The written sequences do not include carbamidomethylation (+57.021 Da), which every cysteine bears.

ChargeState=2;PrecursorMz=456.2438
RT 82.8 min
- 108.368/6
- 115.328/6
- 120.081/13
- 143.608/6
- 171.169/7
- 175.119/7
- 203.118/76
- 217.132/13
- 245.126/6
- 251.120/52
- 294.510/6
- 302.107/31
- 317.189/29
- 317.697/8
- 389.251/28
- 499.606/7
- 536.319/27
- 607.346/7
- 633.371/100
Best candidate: FMPFITR (firm)
Mods: none
Share of listed intensity explained: 63%
Backbone bonds with an ion: 4 of 6
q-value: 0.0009
From protein: CRISPR-associated endonuclease Cas9 (cas9, A0A3S6QW27)
Protein's organism: Liquorilactobacillus hordei
Precursor neutral mass: 910.473 Da
Residues whose order the peaks leave open: F1-M2, I5-T6
Labelled peaks: 175.119 is y(1) | 389.251 is y(3) | 536.319 is y(4) | 633.371 is y(5) | 317.189 is y(5)^2+ | 251.120 is a(2) | 217.132 is int PF-CO | 245.126 is int PF | 120.081 is imm(F)

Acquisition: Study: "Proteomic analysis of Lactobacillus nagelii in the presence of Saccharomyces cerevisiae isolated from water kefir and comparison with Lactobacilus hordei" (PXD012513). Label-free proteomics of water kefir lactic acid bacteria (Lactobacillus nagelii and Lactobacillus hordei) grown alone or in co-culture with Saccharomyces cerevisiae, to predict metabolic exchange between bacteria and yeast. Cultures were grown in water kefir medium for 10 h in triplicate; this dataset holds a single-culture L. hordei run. Cultures TCA-precipitated, acetone washed, urea lysis with glass-bead disruption, DTT reduction, chloroacetamide alkylation, trypsin digestion, C18 desalting; nanoLC C18 120 min gradient on Q Exactive HF, data-dependent HCD, label-free. Sample conditions: organism: Liquorilactobacillus hordei; strain: TMW 1.1822; material: whole culture cells; treatment: none (single culture); time: 10 hour; medium: water kefir medium. Digestion enzyme: trypsin. Fragment spectra were generated by HCD and measured on Q Exactive HF.